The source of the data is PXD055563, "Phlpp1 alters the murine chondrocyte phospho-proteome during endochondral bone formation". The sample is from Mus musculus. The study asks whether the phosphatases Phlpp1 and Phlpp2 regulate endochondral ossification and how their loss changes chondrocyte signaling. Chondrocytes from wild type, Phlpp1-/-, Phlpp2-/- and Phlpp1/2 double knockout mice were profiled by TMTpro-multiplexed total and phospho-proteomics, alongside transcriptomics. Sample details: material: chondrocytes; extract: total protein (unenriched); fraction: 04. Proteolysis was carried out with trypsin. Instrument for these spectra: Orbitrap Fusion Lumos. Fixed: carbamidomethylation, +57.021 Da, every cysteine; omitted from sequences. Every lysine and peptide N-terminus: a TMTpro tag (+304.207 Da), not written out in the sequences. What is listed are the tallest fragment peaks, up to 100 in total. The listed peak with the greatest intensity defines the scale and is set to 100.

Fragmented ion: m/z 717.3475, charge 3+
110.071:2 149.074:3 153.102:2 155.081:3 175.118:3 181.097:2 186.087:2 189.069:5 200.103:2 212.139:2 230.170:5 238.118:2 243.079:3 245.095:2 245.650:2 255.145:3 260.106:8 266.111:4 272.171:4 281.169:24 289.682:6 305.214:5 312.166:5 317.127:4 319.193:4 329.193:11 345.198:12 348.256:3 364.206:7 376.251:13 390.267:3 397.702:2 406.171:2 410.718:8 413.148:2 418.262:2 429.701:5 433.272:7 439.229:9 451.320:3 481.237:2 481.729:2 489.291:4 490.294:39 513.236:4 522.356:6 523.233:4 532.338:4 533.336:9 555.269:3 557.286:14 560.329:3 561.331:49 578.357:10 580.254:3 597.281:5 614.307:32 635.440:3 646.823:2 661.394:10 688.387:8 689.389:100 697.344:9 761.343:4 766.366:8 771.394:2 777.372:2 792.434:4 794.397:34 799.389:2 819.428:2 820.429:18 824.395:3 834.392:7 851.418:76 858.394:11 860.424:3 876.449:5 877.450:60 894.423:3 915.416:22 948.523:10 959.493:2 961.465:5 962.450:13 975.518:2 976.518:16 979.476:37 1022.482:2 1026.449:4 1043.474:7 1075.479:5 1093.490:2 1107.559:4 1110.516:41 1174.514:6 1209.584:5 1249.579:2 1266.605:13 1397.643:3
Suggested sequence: AGGAQMGVMQGPM[Oxidation]GPMGPR (near certain, 99%)
Molecular formula: C82[13C]7H149N25[15N]2O26S4; Calculated monoisotopic mass: 2149.0225 Da; Matched intensity: 76%; Backbone bonds with an ion: 17 of 18; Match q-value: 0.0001; Order not shown by the fragments: P15-M16
Identified fragments: {"b5": 689.39, "y9-CH4SO": 851.42, "b7": 877.45, "b4": 561.33, "y11-CH4SO": 1110.52, "b3": 490.29, "y10-CH4SO": 979.48, "y8-CH4SO": 794.40, "y6": 614.31, "y9": 915.42, "b6": 820.43, "b8": 976.52, "y5": 557.29, "y13-CH4SO": 1266.61, "b1": 376.25, "y8": 858.39, "y3": 329.19, "a5": 661.39, "a8": 948.52, "a4": 533.34, "y7-CH4SO": 697.34, "internal-QM": 260.11, "y10": 1043.47, "b2": 433.27, "y11": 1174.51, "y8 2+": 429.70, "y6-NH3": 597.28, "cleaved tag": 305.21, "y12-CH4SO": 1209.58, "internal-MG": 189.07, "y3-NH3": 312.17, "internal-QMG": 317.13, "y2": 272.17, "y10-NH3": 1026.45, "y7": 761.34, "b9": 1107.56, "a6": 792.43, "y2-NH3": 255.15, "y14-CH4SO": 1397.64, "b7-NH3": 860.42, "y1": 175.12, "a1": 348.26, "internal-GP": 155.08, "internal-AQ": 200.10, "y8-CH4SO 2+": 397.70, "internal-PM[Oxidation]": 245.10, "internal-QG": 186.09, "b8-NH3": 959.49}